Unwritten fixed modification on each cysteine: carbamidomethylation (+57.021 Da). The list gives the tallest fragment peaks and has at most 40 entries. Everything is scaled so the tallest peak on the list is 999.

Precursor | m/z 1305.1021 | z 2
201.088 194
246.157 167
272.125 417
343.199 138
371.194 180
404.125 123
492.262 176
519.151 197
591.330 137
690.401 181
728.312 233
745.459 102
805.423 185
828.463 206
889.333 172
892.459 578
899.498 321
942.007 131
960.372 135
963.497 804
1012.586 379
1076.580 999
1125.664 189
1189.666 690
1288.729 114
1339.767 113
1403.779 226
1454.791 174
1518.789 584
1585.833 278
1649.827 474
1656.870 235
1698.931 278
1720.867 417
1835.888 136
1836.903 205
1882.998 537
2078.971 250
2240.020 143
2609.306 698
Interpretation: AEAVCDQDAMDDVILASDVVM[Oxidation]VAR
Match confidence: confident
Alternatives: none
Elemental formula: C106H177N29O41S3 | Calculated monoisotopic mass: 2608.1819 Da | Precursor error: +3.0 ppm | Share of listed intensity explained: 80% | Bonds covered: 18 of 23 | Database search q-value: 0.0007 | Order not fixed by the main ion series: A1-E2, D6-Q7, M21-V22, A23-R24
Peak assignments: y(2) (246.157); y(4) (492.262); y(5) (591.330); y(6) (690.401); y(7) (805.423); y(8) (892.459); y(9) (963.497); y(10) (1076.580); y(11) (1189.666); y(12) (1288.729); y(14) (1518.789); y(15) (1649.827); y(16) (1720.867); y(17) (1835.888); y(19) (2078.971); b(2) (201.088); b(3) (272.125); b(4) (371.194); b(8) (889.333); b(9) (960.372); y(8)-64 (828.463); y(9)-64 (899.498); y(10)-64 (1012.586); y(11)-64 (1125.664); y(13)-64 (1339.767); y(14)-64 (1454.791); y(15)-64 (1585.833); y(16)-64 (1656.870); a(4) (343.199); int. CDQ (404.125); int. CDQD (519.151); y(17) M+1 (1836.903)

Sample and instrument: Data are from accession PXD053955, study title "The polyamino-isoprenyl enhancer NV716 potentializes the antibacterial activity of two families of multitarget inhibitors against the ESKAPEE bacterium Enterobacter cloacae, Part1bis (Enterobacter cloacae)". The sample under study is from Enterobacter cloacae. The digest was prepared with trypsin. Data acquired on Q Exactive Plus. Fragment m/z values are singly charged equivalents where a charge could be assigned, and as recorded otherwise.